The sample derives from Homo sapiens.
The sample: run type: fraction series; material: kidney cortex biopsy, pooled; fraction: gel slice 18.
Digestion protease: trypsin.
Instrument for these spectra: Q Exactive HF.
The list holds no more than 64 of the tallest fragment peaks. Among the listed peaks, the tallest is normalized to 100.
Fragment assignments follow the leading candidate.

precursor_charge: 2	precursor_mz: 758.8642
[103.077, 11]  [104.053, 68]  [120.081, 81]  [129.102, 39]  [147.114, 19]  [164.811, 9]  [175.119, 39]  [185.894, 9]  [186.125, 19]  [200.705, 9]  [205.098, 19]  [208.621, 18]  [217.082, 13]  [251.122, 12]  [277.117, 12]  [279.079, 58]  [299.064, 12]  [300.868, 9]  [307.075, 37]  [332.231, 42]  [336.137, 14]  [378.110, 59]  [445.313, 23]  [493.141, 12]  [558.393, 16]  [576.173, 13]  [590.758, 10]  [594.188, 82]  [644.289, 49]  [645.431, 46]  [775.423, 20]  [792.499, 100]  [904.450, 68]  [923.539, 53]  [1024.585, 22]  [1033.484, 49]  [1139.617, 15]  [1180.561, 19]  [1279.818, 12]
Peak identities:
104.053  immonium M
120.081  immonium F
129.102  y1-H2O
147.114  y1
186.125  int. GK
217.082  int. DT
279.079  a2
307.075  b2
332.231  y3
378.110  b3
445.313  y4
493.141  b4
558.393  y5
576.173  b5-H2O
594.188  b5
645.431  y6
792.499  y7
923.539  y8
1024.585  y9
1139.617  y10
ID: C[Pyro-carbamidomethyl]YADTMFSLLGKK, probability 75%
Observed mass: 1515.714 Da